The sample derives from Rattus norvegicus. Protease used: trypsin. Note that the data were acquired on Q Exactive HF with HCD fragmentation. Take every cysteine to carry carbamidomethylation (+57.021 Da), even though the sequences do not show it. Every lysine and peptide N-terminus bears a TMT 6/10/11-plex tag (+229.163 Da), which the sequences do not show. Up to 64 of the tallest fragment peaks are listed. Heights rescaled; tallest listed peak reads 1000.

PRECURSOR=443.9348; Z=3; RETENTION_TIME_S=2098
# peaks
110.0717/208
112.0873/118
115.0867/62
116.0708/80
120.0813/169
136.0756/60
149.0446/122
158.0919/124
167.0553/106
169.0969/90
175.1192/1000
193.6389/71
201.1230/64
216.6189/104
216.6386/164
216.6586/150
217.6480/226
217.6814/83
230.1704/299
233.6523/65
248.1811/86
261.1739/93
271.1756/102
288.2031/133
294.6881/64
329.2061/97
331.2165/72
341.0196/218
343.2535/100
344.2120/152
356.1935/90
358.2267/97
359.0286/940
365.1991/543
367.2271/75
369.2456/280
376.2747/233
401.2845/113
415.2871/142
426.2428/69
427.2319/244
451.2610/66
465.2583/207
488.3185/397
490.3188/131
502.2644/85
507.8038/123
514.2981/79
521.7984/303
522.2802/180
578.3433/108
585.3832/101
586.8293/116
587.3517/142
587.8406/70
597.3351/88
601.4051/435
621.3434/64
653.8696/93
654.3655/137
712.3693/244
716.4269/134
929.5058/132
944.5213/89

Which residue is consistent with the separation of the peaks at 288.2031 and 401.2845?
Peak-to-peak difference 113.0814; matches leucine or isoleucine (L/I), residue mass 113.0841.

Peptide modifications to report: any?
The answer is no.

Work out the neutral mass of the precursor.
By the relation M = (m/z − 1.00728) × 3, M is 1328.783 Da.

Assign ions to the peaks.
175.1192  y(1) +R
288.2031  y(2) +I
401.2845  y(3) +I
488.3185  y(4) +S
601.4051  y(5) +L
716.4269  y(6) +D
944.5213  y(8) +PM
193.6389  b(1)++ +R
365.1991  b(4)++ +PMD
929.5058  b(6) +LS
465.2583  b(6)++
521.7984  b(7)++ +I
578.3433  b(8)++ +I
158.0919  y(1)-NH3
271.1756  y(2)-NH3
233.6523  b(2)-NH3++
597.3351  b(3)-NH3
712.3693  b(4)-NH3
356.1935  b(4)-H2O++
201.1230  int(LS)
112.0873  immonium R-NH3
230.1704  tag ion

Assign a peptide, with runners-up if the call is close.
RPMDLSIIR 0.99

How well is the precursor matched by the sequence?
m/z calculated: 443.9340. Resulting error: +1.8 ppm.